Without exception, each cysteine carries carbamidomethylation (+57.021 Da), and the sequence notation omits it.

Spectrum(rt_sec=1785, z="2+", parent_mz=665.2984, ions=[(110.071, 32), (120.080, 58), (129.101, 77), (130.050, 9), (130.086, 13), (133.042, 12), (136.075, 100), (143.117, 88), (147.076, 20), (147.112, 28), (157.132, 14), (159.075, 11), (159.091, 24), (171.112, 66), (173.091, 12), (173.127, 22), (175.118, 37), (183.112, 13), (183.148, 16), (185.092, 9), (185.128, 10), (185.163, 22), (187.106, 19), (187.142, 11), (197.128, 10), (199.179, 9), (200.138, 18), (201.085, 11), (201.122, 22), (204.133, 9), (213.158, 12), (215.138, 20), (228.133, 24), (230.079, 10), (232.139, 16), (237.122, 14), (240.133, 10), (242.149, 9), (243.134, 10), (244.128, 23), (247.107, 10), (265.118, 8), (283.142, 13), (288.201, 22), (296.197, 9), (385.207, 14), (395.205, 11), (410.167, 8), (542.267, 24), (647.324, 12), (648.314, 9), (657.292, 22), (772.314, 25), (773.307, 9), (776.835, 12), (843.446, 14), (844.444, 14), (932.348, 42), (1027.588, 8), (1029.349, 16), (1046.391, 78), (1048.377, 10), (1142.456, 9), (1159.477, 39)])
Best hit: AVINCDDFYGR, 99%
Modifications: only the fixed ones | Calculated monoisotopic mass: 1328.5819 Da | Intensity explained: 51% | Backbone bonds with an ion: 9 of 10 | Cleavage: one end was not made by the enzyme
Annotation:
| m/z | ion |
|---|---|
| 136.08 | Y immonium |
| 143.12 | a(2) |
| 1046.39 | y(8) |
| 171.11 | b(2) |
| 120.08 | F immonium |
| 932.35 | y(7) |
| 1159.48 | y(9) |
| 175.12 | y(1) |
| 772.31 | y(6) |
| 542.27 | y(4) |
| 228.13 | int. IN |
| 185.16 | int. VI-CO |
| 657.29 | y(5) |
| 200.14 | int. IN-CO |
| 232.14 | y(2) |
| 213.16 | int. VI |
| 133.04 | C(cam) immonium |
| 395.21 | y(3) |
| 1142.46 | y(9)-NH3 |

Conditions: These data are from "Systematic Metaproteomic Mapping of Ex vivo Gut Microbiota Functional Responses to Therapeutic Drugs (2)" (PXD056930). Sample details: organism: human gut metagenome; material: feces (ex vivo cultured gut microbiota). The proteins underwent trypsin digestion. Precursors were fragmented using HCD; instrument: Orbitrap Exploris 480.